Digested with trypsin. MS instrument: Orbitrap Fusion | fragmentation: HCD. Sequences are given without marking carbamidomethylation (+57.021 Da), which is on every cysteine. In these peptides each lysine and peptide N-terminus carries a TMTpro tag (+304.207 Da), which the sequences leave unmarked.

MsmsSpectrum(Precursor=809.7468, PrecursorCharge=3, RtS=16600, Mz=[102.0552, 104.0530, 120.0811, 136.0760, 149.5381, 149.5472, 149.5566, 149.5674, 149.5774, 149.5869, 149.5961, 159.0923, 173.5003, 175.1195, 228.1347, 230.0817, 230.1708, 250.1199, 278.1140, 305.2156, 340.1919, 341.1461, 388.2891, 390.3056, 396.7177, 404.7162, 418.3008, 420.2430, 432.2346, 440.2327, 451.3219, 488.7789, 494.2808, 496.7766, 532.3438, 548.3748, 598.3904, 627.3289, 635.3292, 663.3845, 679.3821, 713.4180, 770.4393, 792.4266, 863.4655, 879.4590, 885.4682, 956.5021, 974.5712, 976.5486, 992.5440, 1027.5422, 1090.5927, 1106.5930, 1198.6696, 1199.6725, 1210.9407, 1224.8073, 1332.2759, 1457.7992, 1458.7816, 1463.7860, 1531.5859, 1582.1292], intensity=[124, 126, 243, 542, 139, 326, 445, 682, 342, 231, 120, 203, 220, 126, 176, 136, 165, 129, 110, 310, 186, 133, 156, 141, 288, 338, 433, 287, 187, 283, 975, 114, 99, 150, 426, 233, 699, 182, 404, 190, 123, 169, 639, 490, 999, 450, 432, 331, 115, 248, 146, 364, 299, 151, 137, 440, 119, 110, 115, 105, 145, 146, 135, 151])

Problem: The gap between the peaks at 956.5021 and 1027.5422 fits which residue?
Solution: The gap comes to 71.0401. The residue that fits is alanine (A), residue mass 71.0371.

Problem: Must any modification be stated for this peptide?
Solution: Yes, this peptide has oxidation on M9.

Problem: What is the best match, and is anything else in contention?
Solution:
1. LNMEAINYM[Oxidation]AADGDFK (95%)

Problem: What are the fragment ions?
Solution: {"451.3219": "y1", "598.3904": "y2", "713.4180": "y3", "770.4393": "y4", "885.4682": "y5", "956.5021": "y6", "1027.5422": "y7", "418.3008": "b1", "532.3438": "b2", "663.3845": "b3", "792.4266": "b4", "863.4655": "b5", "976.5486": "b6", "1090.5927": "b7", "390.3056": "a1", "228.1347": "internal IN", "250.1199": "internal NY-CO", "278.1140": "internal NY", "102.0552": "imm. E", "104.0530": "imm. M", "120.0811": "imm. F", "136.0760": "imm. Y", "305.2156": "intact tag"}

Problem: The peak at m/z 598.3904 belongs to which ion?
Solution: The peak at m/z 598.3904 belongs to y2, i.e. the last 2 residues (FK), charge 1+.